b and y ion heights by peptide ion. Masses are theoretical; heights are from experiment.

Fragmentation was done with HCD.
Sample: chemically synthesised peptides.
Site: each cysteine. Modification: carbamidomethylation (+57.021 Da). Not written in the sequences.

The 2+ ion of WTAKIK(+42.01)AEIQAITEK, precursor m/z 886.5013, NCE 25
  m/z=147.113, intensity=11, ann=y1
  m/z=276.155, intensity=11, ann=y2
  m/z=377.203, intensity=55, ann=y3
  m/z=561.324, intensity=12, ann=y5
  m/z=600.350, intensity=37, ann=b5
  m/z=689.383, intensity=11, ann=y6
  m/z=698.403, intensity=17, ann=b12(2+)
  m/z=707.419, intensity=71, ann=y12(2+)
  m/z=742.938, intensity=67, ann=y13(2+)
  m/z=770.456, intensity=48, ann=b6
  m/z=793.462, intensity=17, ann=y14(2+)
  m/z=931.509, intensity=14, ann=y8
  m/z=1002.547, intensity=67, ann=y9
  m/z=1172.652, intensity=100, ann=y10
  m/z=1211.678, intensity=13, ann=b10
  m/z=1282.715, intensity=15, ann=b11
  m/z=1285.736, intensity=65, ann=y11
  m/z=1395.799, intensity=30, ann=b12

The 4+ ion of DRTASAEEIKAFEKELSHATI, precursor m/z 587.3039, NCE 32
  m/z=132.102, intensity=23, ann=y1
  m/z=233.150, intensity=24, ann=y2
  m/z=272.135, intensity=1, ann=b2
  m/z=304.187, intensity=1, ann=y3
  m/z=366.170, intensity=3, ann=b7(2+)
  m/z=373.183, intensity=1, ann=b3
  m/z=430.691, intensity=3, ann=b8(2+)
  m/z=441.246, intensity=3, ann=y4
  m/z=444.220, intensity=6, ann=b4
  m/z=449.753, intensity=2, ann=y8(2+)
  m/z=496.280, intensity=5, ann=y13(3+)
  m/z=526.270, intensity=2, ann=b14(3+)
  m/z=528.278, intensity=5, ann=y5
  m/z=531.252, intensity=14, ann=b5
  m/z=569.285, intensity=8, ann=b15(3+)
  m/z=582.309, intensity=3, ann=y15(3+)
  m/z=586.799, intensity=9, ann=b11(2+)
  m/z=587.809, intensity=100, ann=y10(2+)
  m/z=602.289, intensity=17, ann=b6
  m/z=606.979, intensity=2, ann=b16(3+)
  m/z=623.327, intensity=5, ann=y11(2+)
  m/z=635.990, intensity=3, ann=b17(3+)
  m/z=641.362, intensity=5, ann=y6
  m/z=660.333, intensity=5, ann=b12(2+)
  m/z=681.676, intensity=18, ann=b18(3+)
  m/z=687.375, intensity=5, ann=y12(2+)
  m/z=705.355, intensity=19, ann=b19(3+)
  m/z=724.854, intensity=6, ann=b13(2+)
  m/z=731.332, intensity=14, ann=b7
  m/z=739.038, intensity=7, ann=b20(3+)
  m/z=743.917, intensity=2, ann=y13(2+)
  m/z=770.404, intensity=4, ann=y7
  m/z=788.902, intensity=4, ann=b14(2+)
  m/z=808.438, intensity=2, ann=y14(2+)
  m/z=860.374, intensity=18, ann=b8
  m/z=872.959, intensity=2, ann=y15(2+)
  m/z=973.458, intensity=11, ann=b9

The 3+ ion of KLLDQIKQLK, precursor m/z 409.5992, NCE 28
  m/z=147.113, intensity=25, ann=y1
  m/z=242.186, intensity=6, ann=b2
  m/z=258.679, intensity=3, ann=y4(2+)
  m/z=260.197, intensity=9, ann=y2
  m/z=315.221, intensity=3, ann=y5(2+)
  m/z=355.270, intensity=3, ann=b3
  m/z=379.250, intensity=10, ann=y6(2+)
  m/z=388.255, intensity=14, ann=y3
  m/z=436.764, intensity=36, ann=y7(2+)
  m/z=470.297, intensity=11, ann=b4
  m/z=484.300, intensity=9, ann=b8(2+)
  m/z=493.306, intensity=89, ann=y8(2+)
  m/z=516.350, intensity=37, ann=y4
  m/z=540.842, intensity=7, ann=b9(2+)
  m/z=549.848, intensity=100, ann=y9(2+)
  m/z=598.356, intensity=7, ann=b5
  m/z=629.434, intensity=21, ann=y5
  m/z=711.440, intensity=6, ann=b6
  m/z=757.493, intensity=10, ann=y6
  m/z=872.520, intensity=46, ann=y7
  m/z=985.604, intensity=6, ann=y8

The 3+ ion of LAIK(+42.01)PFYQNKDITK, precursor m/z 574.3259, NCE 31
  m/z=147.113, intensity=8, ann=y1
  m/z=185.128, intensity=21, ann=b2
  m/z=248.160, intensity=9, ann=y2
  m/z=298.213, intensity=8, ann=b3
  m/z=361.245, intensity=6, ann=y3
  m/z=468.318, intensity=3, ann=b4
  m/z=476.271, intensity=4, ann=y4
  m/z=505.269, intensity=5, ann=y8(2+)
  m/z=578.803, intensity=9, ann=y9(2+)
  m/z=604.366, intensity=3, ann=y5
  m/z=627.330, intensity=100, ann=y10(2+)
  m/z=712.383, intensity=46, ann=y11(2+)
  m/z=718.409, intensity=8, ann=y6
  m/z=768.925, intensity=8, ann=y12(2+)
  m/z=804.443, intensity=8, ann=y13(2+)
  m/z=846.468, intensity=5, ann=y7
  m/z=1009.531, intensity=14, ann=y8
  m/z=1156.600, intensity=6, ann=y9
  m/z=1253.652, intensity=41, ann=y10

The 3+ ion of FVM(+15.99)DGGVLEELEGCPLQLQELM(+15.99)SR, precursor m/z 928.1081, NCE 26
  m/z=175.119, intensity=9, ann=y1
  m/z=262.151, intensity=14, ann=y2
  m/z=409.186, intensity=9, ann=y3
  m/z=522.270, intensity=9, ann=y4
  m/z=615.829, intensity=100, ann=y10(2+)
  m/z=651.313, intensity=36, ann=y5
  m/z=695.844, intensity=9, ann=y11(2+)
  m/z=722.318, intensity=41, ann=b7
  m/z=779.372, intensity=55, ann=y6
  m/z=835.402, intensity=27, ann=b8
  m/z=892.456, intensity=68, ann=y7
  m/z=964.444, intensity=23, ann=b9
  m/z=1020.514, intensity=45, ann=y8
  m/z=1093.487, intensity=45, ann=b10
  m/z=1206.571, intensity=23, ann=b11
  m/z=1230.651, intensity=95, ann=y10
  m/z=1335.614, intensity=23, ann=b12
  m/z=1392.635, intensity=9, ann=b13
  m/z=1447.703, intensity=9, ann=y12
  m/z=1552.666, intensity=14, ann=b14

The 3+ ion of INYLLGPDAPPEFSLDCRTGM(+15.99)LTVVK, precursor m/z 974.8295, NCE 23
  m/z=228.134, intensity=35, ann=b2
  m/z=391.198, intensity=100, ann=b3
  m/z=504.282, intensity=80, ann=b4
  m/z=617.366, intensity=25, ann=b5
  m/z=674.387, intensity=15, ann=b6
  m/z=957.504, intensity=20, ann=b9
  m/z=983.492, intensity=40, ann=y17(2+)
  m/z=1019.011, intensity=20, ann=y18(2+)
  m/z=1125.051, intensity=60, ann=y20(2+)
  m/z=1153.561, intensity=95, ann=y21(2+)
  m/z=1210.103, intensity=35, ann=y22(2+)
  m/z=1266.646, intensity=5, ann=y23(2+)